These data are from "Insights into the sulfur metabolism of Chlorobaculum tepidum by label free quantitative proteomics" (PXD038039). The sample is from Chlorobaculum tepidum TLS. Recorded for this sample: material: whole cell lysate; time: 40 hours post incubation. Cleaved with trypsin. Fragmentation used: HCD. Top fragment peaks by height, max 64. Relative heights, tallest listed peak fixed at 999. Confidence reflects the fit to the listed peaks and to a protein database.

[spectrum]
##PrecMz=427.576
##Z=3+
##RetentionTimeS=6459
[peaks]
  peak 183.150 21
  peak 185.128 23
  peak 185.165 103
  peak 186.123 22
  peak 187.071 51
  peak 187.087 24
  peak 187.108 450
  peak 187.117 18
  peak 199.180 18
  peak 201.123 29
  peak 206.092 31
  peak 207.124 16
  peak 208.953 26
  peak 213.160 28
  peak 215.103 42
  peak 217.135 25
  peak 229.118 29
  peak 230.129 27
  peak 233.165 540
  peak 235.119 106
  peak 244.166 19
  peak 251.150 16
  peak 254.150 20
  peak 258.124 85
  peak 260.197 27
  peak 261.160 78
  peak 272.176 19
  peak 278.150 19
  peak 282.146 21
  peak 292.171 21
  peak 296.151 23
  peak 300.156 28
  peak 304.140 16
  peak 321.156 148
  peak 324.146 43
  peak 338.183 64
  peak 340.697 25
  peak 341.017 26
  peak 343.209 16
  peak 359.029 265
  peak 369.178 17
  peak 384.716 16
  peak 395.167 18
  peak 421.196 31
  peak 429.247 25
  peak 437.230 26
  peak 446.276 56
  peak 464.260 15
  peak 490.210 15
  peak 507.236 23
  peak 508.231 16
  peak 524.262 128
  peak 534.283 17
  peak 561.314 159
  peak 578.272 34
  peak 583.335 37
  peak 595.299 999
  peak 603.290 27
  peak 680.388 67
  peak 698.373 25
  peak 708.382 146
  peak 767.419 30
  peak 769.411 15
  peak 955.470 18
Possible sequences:
  LVIDAAHPFAAR (90%)
PTMs: none; Calculated monoisotopic mass: 1279.7037 Da; Cleavages seen: 6 of 11; Source protein: Cobalt-precorrin-5B C(1)-methyltransferase (cbiDJ, Q8KFE3); Neutral mass: 1279.706 Da; Order not fixed by the main ion series: L1-V2, D4-A5, F9-R12
Assignments: 561.314 = y5; 185.165 = a2; 213.160 = b2; 698.373 = y6; 955.470 = y9; 464.260 = y4; 769.411 = y7
Probable co-eluting peptide: DVEGLSPHWIK (3+, m/z 427.56): 215.103 = b2; 260.197 = y2; 446.276 = y3; 583.335 = y4; 680.388 = y5; 767.419 = y6